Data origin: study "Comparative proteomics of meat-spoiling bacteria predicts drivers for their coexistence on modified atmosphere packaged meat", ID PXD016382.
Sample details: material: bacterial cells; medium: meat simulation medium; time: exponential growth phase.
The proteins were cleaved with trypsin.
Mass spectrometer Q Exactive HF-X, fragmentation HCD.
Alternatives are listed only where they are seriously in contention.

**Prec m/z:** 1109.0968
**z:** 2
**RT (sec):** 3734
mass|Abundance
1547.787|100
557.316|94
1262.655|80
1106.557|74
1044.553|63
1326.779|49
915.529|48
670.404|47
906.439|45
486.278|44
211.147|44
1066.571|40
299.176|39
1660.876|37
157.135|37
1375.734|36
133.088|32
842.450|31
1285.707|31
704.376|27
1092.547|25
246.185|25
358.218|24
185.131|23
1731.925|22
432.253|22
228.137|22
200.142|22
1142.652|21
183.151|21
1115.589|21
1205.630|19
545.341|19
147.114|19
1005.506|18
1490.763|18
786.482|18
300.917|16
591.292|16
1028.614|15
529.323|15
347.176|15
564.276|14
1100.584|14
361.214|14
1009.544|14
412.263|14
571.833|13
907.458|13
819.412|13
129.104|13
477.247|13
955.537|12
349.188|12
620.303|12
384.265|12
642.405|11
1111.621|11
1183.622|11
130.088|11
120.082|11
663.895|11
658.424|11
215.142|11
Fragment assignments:
y3 349.188
y4 477.247
y5 591.292
y6 704.376
y7 819.412
y8 906.439
y9 1005.506
y10 1106.557
y11 1205.630
y12 1262.655
y13 1375.734
y14 1490.763
y15 1547.787
y16 1660.876
y17 1731.925
b2 211.147
b3 358.218
b4 486.278
b5 557.316
b6 670.404
b8 842.450
b9 955.537
b11 1111.621
a2 183.151
a5 529.323
a6 642.405
parent-NH3^2 1100.584
int. AI-CO 157.135
int. AI 185.131
int. LN-CO 200.142
int. LN 228.137
int. FQA 347.176
F immonium 120.082
Candidates, best first:
1. PLFQAIGDLGVTVSDLNQSSR	confident, 99%
Mods: none
Molecular formula: C96H157N27O33
Precursor error: +15.9 ppm
Share of listed intensity explained: 60%
Neutral mass: 2216.179 Da
Order taken from the database: P1-L2, S19-R21